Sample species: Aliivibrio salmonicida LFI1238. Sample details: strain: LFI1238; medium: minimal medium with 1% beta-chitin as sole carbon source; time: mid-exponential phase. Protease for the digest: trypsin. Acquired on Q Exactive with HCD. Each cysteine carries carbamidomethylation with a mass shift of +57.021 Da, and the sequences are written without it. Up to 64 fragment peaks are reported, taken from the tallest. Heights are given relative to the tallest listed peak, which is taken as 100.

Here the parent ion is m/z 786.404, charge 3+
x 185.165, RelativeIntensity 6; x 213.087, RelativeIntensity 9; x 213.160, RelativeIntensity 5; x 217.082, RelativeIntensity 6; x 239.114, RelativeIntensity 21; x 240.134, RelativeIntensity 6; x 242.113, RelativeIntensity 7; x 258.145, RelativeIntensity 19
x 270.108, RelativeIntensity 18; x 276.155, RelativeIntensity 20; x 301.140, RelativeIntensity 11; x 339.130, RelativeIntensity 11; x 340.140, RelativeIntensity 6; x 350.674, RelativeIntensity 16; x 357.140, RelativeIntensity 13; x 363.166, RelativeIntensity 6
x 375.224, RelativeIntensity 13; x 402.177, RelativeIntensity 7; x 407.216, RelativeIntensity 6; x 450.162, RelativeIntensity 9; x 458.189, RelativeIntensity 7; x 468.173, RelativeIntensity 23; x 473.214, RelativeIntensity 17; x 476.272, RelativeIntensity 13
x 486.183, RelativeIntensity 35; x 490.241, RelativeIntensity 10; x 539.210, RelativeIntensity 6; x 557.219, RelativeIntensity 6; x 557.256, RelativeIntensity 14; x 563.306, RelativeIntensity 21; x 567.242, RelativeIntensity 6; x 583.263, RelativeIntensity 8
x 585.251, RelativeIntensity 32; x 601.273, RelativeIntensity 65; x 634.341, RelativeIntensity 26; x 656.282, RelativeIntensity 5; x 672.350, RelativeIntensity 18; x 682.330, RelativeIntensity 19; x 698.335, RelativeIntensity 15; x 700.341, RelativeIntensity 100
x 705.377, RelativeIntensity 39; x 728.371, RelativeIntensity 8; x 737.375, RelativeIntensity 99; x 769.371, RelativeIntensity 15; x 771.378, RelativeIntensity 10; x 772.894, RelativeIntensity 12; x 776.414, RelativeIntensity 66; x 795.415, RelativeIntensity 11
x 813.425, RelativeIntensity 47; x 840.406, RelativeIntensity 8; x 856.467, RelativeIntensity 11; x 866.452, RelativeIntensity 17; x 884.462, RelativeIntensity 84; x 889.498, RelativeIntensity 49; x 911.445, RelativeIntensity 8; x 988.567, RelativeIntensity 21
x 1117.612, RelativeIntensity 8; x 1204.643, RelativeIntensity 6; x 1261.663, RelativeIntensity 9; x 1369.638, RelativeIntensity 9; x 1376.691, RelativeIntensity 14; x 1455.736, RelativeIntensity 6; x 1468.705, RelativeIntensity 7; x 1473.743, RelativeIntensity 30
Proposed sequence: HTYAQVIAPN(deam)GSEVIAAASTVEK 99%
Modified residues: deamidation on N10; Monoisotopic mass: 2356.1911 Da; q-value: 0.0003; Precursor neutral mass: 2356.190 Da
Peak identities:
185.17 → int(VI-CO)
213.09 → int(PN(deam))
213.16 → int(VI)
217.08 → int(SE)
239.11 → b2
258.15 → y2-H2O
270.11 → int(PN(deam)G)
276.16 → y2
301.14 → b5^2+
350.67 → b6^2+
357.14 → int(PN(deam)GS)
363.17 → int(YAQ)
375.22 → y3
402.18 → b3
407.22 → b7^2+
473.21 → b4
476.27 → y4
486.18 → int(PN(deam)GSE)
563.31 → y5
583.26 → b5-H2O
585.25 → int(PN(deam)GSEV)
601.27 → b5
634.34 → y6
672.35 → a6
682.33 → b6-H2O
700.34 → b6
705.38 → y7
728.37 → y15-H2O^2+
737.38 → y15^2+
772.89 → y16^2+
776.41 → y8
795.42 → b7-H2O
813.43 → b7
856.47 → a8
866.45 → b8-H2O
884.46 → b8
889.50 → y9
988.57 → y10
1117.61 → y11
1204.64 → y12
1261.66 → y13
1369.64 → b13
1376.69 → y14
1455.74 → y15-H2O
1468.71 → b14
1473.74 → y15